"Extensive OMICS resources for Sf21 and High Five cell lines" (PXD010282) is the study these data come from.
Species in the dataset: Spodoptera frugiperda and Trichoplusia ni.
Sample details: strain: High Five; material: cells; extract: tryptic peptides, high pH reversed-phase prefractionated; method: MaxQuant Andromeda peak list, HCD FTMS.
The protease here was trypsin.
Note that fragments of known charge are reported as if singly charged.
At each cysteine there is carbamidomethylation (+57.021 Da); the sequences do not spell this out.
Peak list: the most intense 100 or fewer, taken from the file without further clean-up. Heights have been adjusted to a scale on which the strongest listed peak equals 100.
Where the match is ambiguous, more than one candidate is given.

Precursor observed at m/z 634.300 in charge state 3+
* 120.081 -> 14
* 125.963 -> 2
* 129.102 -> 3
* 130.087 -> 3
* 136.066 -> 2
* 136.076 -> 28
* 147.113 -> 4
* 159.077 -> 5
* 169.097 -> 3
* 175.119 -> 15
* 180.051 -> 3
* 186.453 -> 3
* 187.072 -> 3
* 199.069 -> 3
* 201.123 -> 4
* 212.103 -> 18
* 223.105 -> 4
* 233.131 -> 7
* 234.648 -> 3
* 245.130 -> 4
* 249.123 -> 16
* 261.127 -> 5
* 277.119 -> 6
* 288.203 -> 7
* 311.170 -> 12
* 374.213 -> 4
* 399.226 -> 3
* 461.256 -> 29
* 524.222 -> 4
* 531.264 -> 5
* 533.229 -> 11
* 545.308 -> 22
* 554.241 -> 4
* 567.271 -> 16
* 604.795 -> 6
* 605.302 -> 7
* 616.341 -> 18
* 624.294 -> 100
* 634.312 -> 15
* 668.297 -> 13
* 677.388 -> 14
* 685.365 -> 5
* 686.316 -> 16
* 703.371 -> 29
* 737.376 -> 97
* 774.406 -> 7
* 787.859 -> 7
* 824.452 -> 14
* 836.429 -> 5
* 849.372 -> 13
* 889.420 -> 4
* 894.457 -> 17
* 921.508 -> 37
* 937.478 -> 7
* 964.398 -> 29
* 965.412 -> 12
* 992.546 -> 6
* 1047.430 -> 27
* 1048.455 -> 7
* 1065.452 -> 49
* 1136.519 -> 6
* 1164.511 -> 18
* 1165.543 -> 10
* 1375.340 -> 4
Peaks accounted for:
y(1)+	175.12
y(4)+	567.27
y(5)+	624.29
y(6)+	737.38
y(8)+	937.48
b(6)+	686.32
b(7)+	849.37
b(8)+	964.40
b(9)+	1065.45
b(9)++	533.23
b(10)+	1164.51
b(6)-H2O+	668.30
b(9)-H2O+	1047.43
b(9)-H2O++	524.22
a(10)+	1136.52
TV internal	201.12
Imm-F	120.08
Imm-Y	136.08
Candidate: REPSESYDTVLGFNMR [almost certain]
Modified residues: none; Theoretical neutral mass: 1899.8785 Da; Share of listed intensity explained: 54%; Bond coverage: 8 of 15; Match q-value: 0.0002; Order not fixed by the main ion series: R1-S6, F13-M15